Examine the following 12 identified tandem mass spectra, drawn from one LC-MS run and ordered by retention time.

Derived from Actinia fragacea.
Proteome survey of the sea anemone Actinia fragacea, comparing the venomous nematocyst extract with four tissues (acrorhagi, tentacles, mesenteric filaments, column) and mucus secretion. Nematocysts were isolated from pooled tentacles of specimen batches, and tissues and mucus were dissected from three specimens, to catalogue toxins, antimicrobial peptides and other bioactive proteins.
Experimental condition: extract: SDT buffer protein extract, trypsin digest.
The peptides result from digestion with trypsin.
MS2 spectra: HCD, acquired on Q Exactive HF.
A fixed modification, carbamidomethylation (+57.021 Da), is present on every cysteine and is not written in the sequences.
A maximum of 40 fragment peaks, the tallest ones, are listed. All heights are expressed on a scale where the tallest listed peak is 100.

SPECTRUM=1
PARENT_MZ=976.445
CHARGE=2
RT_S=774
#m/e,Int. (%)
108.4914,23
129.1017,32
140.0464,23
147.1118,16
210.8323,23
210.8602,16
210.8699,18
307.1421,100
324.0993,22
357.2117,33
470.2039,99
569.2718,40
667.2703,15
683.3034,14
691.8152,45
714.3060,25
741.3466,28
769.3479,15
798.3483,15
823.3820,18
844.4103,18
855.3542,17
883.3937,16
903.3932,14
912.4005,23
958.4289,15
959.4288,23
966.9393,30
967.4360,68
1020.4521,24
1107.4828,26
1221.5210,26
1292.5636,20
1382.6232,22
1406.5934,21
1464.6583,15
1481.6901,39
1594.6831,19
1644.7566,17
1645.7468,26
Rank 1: KLDSTNANSHEGEVYCK - 90%
Interpreted peaks:
- 307.1421: y2
- 470.2039: y3
- 967.4360: prec-H2O++
- 569.2718: y4
- 357.2117: b3
- 129.1017: y1-H2O
- 1645.7468: b15
- 912.4005: y16++
- 324.0993: internal YC
- 823.3820: b15++
- 844.4103: b8
- 147.1118: y1
- 798.3483: y14++
- 1464.6583: b14-H2O
- 903.3932: b16++
- 683.3034: b13-H2O++

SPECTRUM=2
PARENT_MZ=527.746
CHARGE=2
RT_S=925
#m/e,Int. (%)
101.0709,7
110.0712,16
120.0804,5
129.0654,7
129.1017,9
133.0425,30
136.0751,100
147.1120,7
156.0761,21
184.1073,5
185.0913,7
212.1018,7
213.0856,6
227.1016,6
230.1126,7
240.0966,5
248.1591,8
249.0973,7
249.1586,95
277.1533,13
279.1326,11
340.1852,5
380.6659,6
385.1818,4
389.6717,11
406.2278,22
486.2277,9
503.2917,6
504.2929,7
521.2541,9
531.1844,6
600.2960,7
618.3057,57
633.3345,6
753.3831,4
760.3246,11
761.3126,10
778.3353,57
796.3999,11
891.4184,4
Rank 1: YICPDGTTK - 99%
Interpreted peaks:
- 136.0751: Imm-Y
- 249.1586: a2
- 778.3353: y7
- 618.3057: y6
- 133.0425: Imm-C(cam)
- 406.2278: y4
- 277.1533: b2
- 760.3246: y7-H2O
- 389.6717: y7++
- 761.3126: y7-NH3
- 129.1017: y1-H2O
- 521.2541: y5
- 248.1591: y2
- 147.1120: y1
- 185.0913: internal PD-CO
- 600.2960: y6-H2O
- 380.6659: y7-H2O++
- 213.0856: internal PD
- 891.4184: y8

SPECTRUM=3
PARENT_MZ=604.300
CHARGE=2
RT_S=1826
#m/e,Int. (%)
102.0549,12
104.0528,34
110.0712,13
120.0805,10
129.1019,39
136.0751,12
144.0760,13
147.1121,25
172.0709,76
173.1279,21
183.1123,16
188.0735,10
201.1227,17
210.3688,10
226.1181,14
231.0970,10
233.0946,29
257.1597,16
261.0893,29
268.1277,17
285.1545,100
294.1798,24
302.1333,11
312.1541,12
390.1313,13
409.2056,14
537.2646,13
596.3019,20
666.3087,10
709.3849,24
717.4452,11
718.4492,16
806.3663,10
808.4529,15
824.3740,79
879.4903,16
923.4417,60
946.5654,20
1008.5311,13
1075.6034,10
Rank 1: NGLVGTEQDFK - 99%
Interpreted peaks:
- 285.1545: b3
- 824.3740: y7
- 172.0709: b2
- 923.4417: y8
- 129.1019: y1-H2O
- 147.1121: y1
- 294.1798: y2
- 268.1277: b3-NH3
- 257.1597: a3
- 409.2056: y3
- 144.0760: a2
- 537.2646: y4
- 102.0549: Imm-E
- 666.3087: y5
- 120.0805: Imm-F
- 231.0970: internal TE
- 806.3663: y7-H2O
Looks chimeric with: VTEAVLSAQYK, charge 2, m/z 604.83; its peaks: b2 201.1227, y5 596.3019, y6 709.3849, y7 808.4529, y8 879.4903, y9 1008.5311

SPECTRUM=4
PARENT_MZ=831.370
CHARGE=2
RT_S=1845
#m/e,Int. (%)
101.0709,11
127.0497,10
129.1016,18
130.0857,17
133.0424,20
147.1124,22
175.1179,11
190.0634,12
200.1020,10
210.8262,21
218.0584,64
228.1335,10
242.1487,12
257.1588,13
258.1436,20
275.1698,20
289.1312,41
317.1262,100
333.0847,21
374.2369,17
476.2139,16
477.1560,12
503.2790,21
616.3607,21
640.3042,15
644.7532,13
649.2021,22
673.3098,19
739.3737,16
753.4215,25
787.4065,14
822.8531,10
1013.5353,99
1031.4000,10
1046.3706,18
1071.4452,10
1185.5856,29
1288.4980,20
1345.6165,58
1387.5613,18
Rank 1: CGVCGDPYHLEVQK - 99%
Interpreted peaks:
- 317.1262: b3
- 1013.5353: y8
- 218.0584: b2
- 1345.6165: y11
- 289.1312: a3
- 1185.5856: y10
- 753.4215: y6
- 147.1124: y1
- 649.2021: b6
- 333.0847: internal CGD
- 616.3607: y5
- 503.2790: y4
- 275.1698: y2
- 1288.4980: b11
- 258.1436: y2-NH3
- 133.0424: a1
- 673.3098: y11++
- 1387.5613: b12
- 1046.3706: b9
- 129.1016: y1-H2O
- 130.0857: y1-NH3
- 374.2369: y3
- 739.3737: internal PYHLEV
- 640.3042: internal PYHLE
- 257.1588: y2-H2O
- 644.7532: b11++
- 477.1560: b4
- 190.0634: a2
- 101.0709: Imm-Q
- 822.8531: prec-NH3++
- 228.1335: internal VQ

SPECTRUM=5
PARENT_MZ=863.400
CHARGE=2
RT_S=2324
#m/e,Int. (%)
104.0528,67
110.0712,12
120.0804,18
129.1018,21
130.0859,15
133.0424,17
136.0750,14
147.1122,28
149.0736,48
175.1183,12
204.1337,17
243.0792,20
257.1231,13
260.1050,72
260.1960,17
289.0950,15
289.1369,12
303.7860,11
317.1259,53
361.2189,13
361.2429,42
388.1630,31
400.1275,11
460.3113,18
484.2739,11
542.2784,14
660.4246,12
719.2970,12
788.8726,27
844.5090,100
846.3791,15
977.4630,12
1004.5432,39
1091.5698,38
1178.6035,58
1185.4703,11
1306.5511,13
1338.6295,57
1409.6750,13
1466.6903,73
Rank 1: MQGACSSCPSSLVTLK - 99%
Interpreted peaks:
- 844.5090: y8
- 1466.6903: y14
- 260.1050: b2
- 104.0528: Imm-M
- 1178.6035: y11
- 1338.6295: y12
- 317.1259: b3
- 361.2429: y3
- 1004.5432: y9
- 1091.5698: y10
- 388.1630: b4
- 147.1122: y1
- 788.8726: y15-H2O++
- 129.1018: y1-H2O
- 243.0792: b2-NH3
- 460.3113: y4
- 133.0424: Imm-C(cam)
- 260.1960: y2
- 289.0950: internal GAC
- 130.0859: y1-NH3
- 257.1231: internal QGA
- 1409.6750: y13
- 660.4246: y6
- 484.2739: internal PSSLV

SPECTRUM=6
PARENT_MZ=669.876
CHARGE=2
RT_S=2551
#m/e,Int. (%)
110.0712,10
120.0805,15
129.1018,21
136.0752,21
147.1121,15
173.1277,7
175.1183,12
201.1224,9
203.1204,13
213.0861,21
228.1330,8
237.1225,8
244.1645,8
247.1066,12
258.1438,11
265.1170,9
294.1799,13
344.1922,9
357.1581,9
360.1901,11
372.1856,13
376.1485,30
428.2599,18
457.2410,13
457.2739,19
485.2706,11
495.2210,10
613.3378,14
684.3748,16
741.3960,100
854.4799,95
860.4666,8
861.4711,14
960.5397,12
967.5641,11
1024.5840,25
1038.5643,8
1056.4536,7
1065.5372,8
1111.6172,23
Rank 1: AGVSGILGANAPGVR - 99%
Interpreted peaks:
- 741.3960: y8
- 854.4799: y9
- 1024.5840: y11
- 1111.6172: y12
- 457.2739: a6
- 428.2599: y4
- 684.3748: y7
- 613.3378: y6
- 372.1856: b5
- 175.1183: y1
- 258.1438: internal SGI
- 485.2706: b6
- 967.5641: y10
- 344.1922: a5
- 228.1330: b3

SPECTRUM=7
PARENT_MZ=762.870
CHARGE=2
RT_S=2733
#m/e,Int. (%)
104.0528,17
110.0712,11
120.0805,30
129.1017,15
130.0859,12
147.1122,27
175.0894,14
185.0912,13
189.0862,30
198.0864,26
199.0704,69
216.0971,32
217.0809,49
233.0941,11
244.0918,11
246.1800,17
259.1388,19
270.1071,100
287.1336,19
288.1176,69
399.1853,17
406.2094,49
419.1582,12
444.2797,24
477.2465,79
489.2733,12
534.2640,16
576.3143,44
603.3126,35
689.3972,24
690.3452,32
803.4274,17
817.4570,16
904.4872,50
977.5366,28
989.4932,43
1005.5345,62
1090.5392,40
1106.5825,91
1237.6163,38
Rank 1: DTAMTTSQLVACVK - 99%
Interpreted peaks:
- 270.1071: b3-H2O
- 1106.5825: y10
- 477.2465: y4
- 288.1176: b3
- 199.0704: b2-H2O
- 1005.5345: y9
- 904.4872: y8
- 217.0809: b2
- 406.2094: y3
- 576.3143: y5
- 1237.6163: y11
- 216.0971: internal SQ
- 189.0862: a2
- 147.1122: y1
- 198.0864: internal SQ-H2O
- 689.3972: y6
- 246.1800: y2
- 104.0528: Imm-M
- 817.4570: y7
- 129.1017: y1-H2O
- 130.0859: y1-NH3
- 419.1582: b4
- 233.0941: internal MT

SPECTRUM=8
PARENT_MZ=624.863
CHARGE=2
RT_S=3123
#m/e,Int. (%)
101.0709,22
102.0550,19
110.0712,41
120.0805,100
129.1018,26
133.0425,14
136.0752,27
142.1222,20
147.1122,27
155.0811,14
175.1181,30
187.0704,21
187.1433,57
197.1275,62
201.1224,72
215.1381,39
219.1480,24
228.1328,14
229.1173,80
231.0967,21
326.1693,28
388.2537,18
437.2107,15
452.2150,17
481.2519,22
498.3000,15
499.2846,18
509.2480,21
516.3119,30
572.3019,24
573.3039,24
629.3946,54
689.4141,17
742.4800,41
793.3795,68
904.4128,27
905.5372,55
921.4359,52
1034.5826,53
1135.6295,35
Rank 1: ITEYLLQQLK - 99%
Interpreted peaks:
- 197.1275: b2-H2O
- 187.1433: a2
- 905.5372: y7
- 629.3946: y5
- 1034.5826: y8
- 742.4800: y6
- 215.1381: b2
- 1135.6295: y9
- 516.3119: y4
- 326.1693: b3-H2O
- 136.0752: Imm-Y
- 147.1122: y1
- 129.1018: y1-H2O
- 101.0709: Imm-Q
- 102.0550: Imm-E
- 388.2537: y3
- 499.2846: y4-NH3
- 498.3000: y4-H2O

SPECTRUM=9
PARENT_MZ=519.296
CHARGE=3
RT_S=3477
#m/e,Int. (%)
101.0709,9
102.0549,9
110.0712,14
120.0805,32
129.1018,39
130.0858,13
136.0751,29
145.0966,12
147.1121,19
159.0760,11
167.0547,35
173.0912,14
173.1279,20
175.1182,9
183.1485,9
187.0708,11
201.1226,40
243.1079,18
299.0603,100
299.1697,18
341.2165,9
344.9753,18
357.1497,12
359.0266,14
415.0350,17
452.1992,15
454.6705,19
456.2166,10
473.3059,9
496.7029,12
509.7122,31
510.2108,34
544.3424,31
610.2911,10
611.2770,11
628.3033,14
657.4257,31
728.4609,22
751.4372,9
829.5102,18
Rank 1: NQNVTAVTAIANIVK - 99%
Interpreted peaks:
- 129.1018: y1-H2O
- 544.3424: y5
- 657.4257: y6
- 728.4609: y7
- 147.1121: y1
- 829.5102: y8
- 299.1697: internal IAN
- 243.1079: b2
- 628.3033: b6
- 130.0858: y1-NH3
- 357.1497: b3
- 611.2770: b6-NH3
- 610.2911: b6-H2O
- 456.2166: b4
- 473.3059: y4
- 101.0709: Imm-Q

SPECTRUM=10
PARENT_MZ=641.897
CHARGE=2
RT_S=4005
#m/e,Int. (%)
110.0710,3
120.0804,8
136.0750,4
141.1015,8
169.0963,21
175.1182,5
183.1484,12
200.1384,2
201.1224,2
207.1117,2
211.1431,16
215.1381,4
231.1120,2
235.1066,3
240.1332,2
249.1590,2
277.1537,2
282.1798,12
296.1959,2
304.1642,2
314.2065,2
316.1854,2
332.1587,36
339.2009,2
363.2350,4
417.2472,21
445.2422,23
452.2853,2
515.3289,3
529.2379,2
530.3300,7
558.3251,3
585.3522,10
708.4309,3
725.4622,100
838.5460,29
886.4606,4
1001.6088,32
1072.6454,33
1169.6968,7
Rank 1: LPAYLPIQLVR - 99%
Interpreted peaks:
- 725.4622: y6
- 332.1587: internal PAY
- 1072.6454: y9
- 1001.6088: y8
- 838.5460: y7
- 445.2422: b4
- 169.0963: internal PA
- 417.2472: a4
- 211.1431: b2
- 183.1484: a2
- 282.1798: b3
- 585.3522: y10++
- 141.1015: internal PA-CO
- 530.3300: a5
- 1169.6968: y10
- 175.1182: y1
- 136.0750: Imm-Y
- 363.2350: y6++
- 235.1066: internal AY
- 558.3251: b5
- 708.4309: y6-NH3
- 515.3289: y4
- 339.2009: internal PIQ
- 249.1590: internal YL-CO
- 452.2853: internal LPIQ
- 207.1117: internal AY-CO
- 277.1537: internal YL

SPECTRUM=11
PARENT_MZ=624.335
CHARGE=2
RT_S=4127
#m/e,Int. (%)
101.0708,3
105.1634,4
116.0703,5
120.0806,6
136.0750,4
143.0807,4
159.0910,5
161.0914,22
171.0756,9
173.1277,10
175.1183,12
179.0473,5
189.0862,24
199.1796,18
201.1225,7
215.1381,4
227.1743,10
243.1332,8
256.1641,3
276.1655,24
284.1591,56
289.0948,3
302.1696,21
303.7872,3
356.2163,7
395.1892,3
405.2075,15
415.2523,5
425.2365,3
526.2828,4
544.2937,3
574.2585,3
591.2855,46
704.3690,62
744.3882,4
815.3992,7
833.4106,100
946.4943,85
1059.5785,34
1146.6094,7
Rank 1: TSLLELWETR - 99%
Interpreted peaks:
- 833.4106: y6
- 946.4943: y7
- 704.3690: y5
- 284.1591: b3-H2O
- 591.2855: y4
- 1059.5785: y8
- 189.0862: b2
- 276.1655: y2
- 161.0914: a2
- 302.1696: b3
- 199.1796: internal LL-CO
- 405.2075: y3
- 175.1183: y1
- 173.1277: internal SL-CO
- 227.1743: internal LL
- 171.0756: b2-H2O
- 243.1332: internal LE
- 201.1225: internal SL
- 815.3992: y6-H2O
- 1146.6094: y9
- 356.2163: internal LLE
- 415.2523: b4
- 159.0910: Imm-W
- 215.1381: internal LE-CO
- 526.2828: b5-H2O
- 574.2585: y4-NH3
- 544.2937: b5

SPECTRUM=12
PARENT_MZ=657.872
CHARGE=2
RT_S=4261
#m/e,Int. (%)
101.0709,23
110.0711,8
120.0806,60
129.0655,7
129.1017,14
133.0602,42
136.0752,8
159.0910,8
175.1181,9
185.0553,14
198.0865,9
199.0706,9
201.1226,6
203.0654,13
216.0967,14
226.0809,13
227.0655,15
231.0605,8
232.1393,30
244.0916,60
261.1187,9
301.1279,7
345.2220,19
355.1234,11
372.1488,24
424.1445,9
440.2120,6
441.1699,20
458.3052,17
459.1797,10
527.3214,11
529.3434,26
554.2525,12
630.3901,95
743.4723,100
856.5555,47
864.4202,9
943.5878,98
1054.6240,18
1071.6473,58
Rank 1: DQQSLITALIGR - 99%
Interpreted peaks:
- 743.4723: y7
- 943.5878: y9
- 630.3901: y6
- 244.0916: b2
- 1071.6473: y10
- 856.5555: y8
- 232.1393: y2
- 529.3434: y5
- 372.1488: b3
- 101.0709: Imm-Q
- 441.1699: b4-H2O
- 345.2220: y3
- 1054.6240: y10-NH3
- 458.3052: y4
- 227.0655: b2-NH3
- 216.0967: a2
- 226.0809: b2-H2O
- 554.2525: b5-H2O
- 527.3214: y10-H2O++
- 355.1234: b3-NH3
- 459.1797: b4
- 175.1181: y1
- 201.1226: internal SL